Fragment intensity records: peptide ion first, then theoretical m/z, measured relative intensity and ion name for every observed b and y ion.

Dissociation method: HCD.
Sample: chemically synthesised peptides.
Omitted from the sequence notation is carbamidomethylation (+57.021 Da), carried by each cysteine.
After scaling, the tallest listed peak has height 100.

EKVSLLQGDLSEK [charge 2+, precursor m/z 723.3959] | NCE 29
147.113  30 <y1+>
258.145  28 <b2+>
276.155  4 <y2+>
357.213  54 <b3+>
363.187  15 <y3+>
444.245  6 <b4+>
476.271  34 <y4+>
557.329  7 <b5+>
648.320  40 <y6+>
658.875  14 <y12++>
670.413  6 <b6+>
776.378  44 <y7+>
889.463  67 <y8+>
970.520  5 <b9+>
1002.547  25 <y9+>
1089.579  100 <y10+>
1170.636  5 <b11+>
1188.647  76 <y11+>
1299.679  5 <b12+>

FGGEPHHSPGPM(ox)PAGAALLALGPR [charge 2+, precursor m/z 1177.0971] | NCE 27
272.172  2 <y2+>
329.193  7 <y3+>
442.277  3 <y4+>
513.314  8 <y5+>
625.273  19 <b6+>
626.398  4 <y6+>
739.482  3 <y7+>
752.919  3 <y16++>
762.332  57 <b7+>
810.520  3 <y8+>
849.364  100 <b8+>
864.964  15 <y18++>
938.578  4 <y10+>
946.417  2 <b9+>
956.462  2 <b20++>
982.020  65 <y20++>
1003.438  6 <b10+>
1075.052  7 <y22++>
1106.668  13 <y12+>
1247.526  6 <b12+>
1350.756  2 <y14+>
1407.778  3 <y15+>
1504.830  57 <y16+>
1591.862  26 <y17+>
1728.921  6 <y18+>

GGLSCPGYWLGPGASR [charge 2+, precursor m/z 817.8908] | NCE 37
115.050  1 <b2+>
175.119  10 <y1+>
228.134  20 <b3+>
262.151  5 <y2+>
315.166  13 <b4+>
333.188  3 <y3+>
390.210  2 <y4+>
475.197  2 <b5+>
487.262  18 <y5+>
544.284  57 <y6+>
580.796  3 <y11++>
657.368  31 <y7+>
843.447  35 <y8+>
1006.510  11 <y9+>
1063.532  16 <y10+>
1160.585  100 <y11+>
1320.615  8 <y12+>
1407.647  5 <y13+>

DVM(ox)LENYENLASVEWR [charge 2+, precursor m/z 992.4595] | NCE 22
175.119  13 <y1+>
215.103  2 <b2+>
361.198  36 <y2+>
362.138  42 <b3+>
475.222  23 <b4+>
490.241  100 <y3+>
589.309  25 <y4+>
604.265  32 <b5+>
676.341  83 <y5+>
718.308  13 <b6+>
747.378  51 <y6+>
811.894  2 <y13++>
860.462  19 <y7+>
881.371  28 <b7+>
885.412  26 <y14++>
974.505  31 <y8+>
1010.414  11 <b8+>
1103.548  39 <y9+>
1124.456  6 <b9+>
1237.541  33 <b10+>
1266.611  24 <y10+>
1308.578  26 <b11+>
1380.654  31 <y11+>
1395.610  5 <b12+>
1494.678  5 <b13+>
1509.697  13 <y12+>
1622.781  6 <y13+>
1623.721  8 <b14+>

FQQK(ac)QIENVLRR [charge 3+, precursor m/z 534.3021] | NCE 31
175.119  4 <y1+>
276.134  11 <b2+>
329.211  3 <y5++>
393.733  3 <y6++>
404.193  1 <b3+>
450.275  6 <y7++>
514.304  14 <y8++>
599.357  29 <y9++>
657.415  1 <y5+>
663.386  100 <y10++>
727.415  19 <y11++>

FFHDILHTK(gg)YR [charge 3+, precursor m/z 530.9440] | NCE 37
175.119  19 <y1+>
295.144  2 <b2+>
338.182  20 <y2+>
341.188  3 <y4++>
409.717  20 <y5++>
432.203  10 <b3+>
466.259  8 <y6++>
522.801  4 <y7++>
547.230  16 <b4+>
580.320  55 <y3+>
627.325  2 <b9++>
648.844  31 <y9++>
660.314  9 <b5+>
681.368  100 <y4+>
722.378  4 <y10++>
773.398  6 <b6+>
818.427  63 <y5+>
931.511  42 <y6+>
1044.595  28 <y7+>
1159.622  29 <y8+>

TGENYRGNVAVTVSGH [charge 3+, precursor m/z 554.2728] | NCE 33
156.077  100 <y1+>
159.076  36 <b2+>
200.103  2 <y4++>
213.098  48 <y2+>
250.627  3 <y5++>
288.119  10 <b3+>
300.130  93 <y3+>
399.199  37 <y4+>
402.162  2 <b4+>
446.699  25 <b8++>
496.233  21 <b9++>
500.246  81 <y5+>
531.752  6 <b10++>
548.797  4 <y11++>
599.315  46 <y6+>
630.328  9 <y12++>
670.352  22 <y7+>
687.350  17 <y13++>
721.326  2 <b6+>
751.871  12 <y14++>
769.420  2 <y8+>
780.382  17 <y15++>
892.391  28 <b8+>
991.459  9 <b9+>
1062.496  19 <b10+>
1161.565  4 <b11+>

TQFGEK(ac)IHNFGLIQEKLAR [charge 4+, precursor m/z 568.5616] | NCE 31
175.119  13 <y1+>
230.114  69 <b2+>
246.156  7 <y2+>
359.240  20 <y3+>
372.722  4 <y6++>
429.264  13 <y7++>
475.937  12 <y12+++>
485.806  7 <y8++>
487.335  21 <y4+>
513.632  3 <y13+++>
514.317  15 <y9++>
570.333  16 <y14+++>
587.851  4 <y10++>
613.348  18 <y15+++>
616.378  35 <y5+>
632.355  83 <y16+++>
644.872  24 <y11++>
681.378  100 <y17+++>
713.402  75 <y12++>
744.436  54 <y6+>
769.944  16 <y13++>
854.996  19 <y14++>
857.520  19 <y7+>
919.518  4 <y15++>
948.029  20 <y16++>
1027.626  6 <y9+>
1174.694  5 <y10+>

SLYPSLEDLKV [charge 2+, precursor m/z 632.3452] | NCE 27
201.123  31 <b2+>
246.181  5 <y2+>
359.265  6 <y3+>
364.187  10 <b3+>
450.755  31 <y8++>
474.292  2 <y4+>
532.287  34 <y9++>
603.335  3 <y5+>
716.419  3 <y6+>
803.451  10 <y7+>
900.504  100 <y8+>
1063.567  23 <y9+>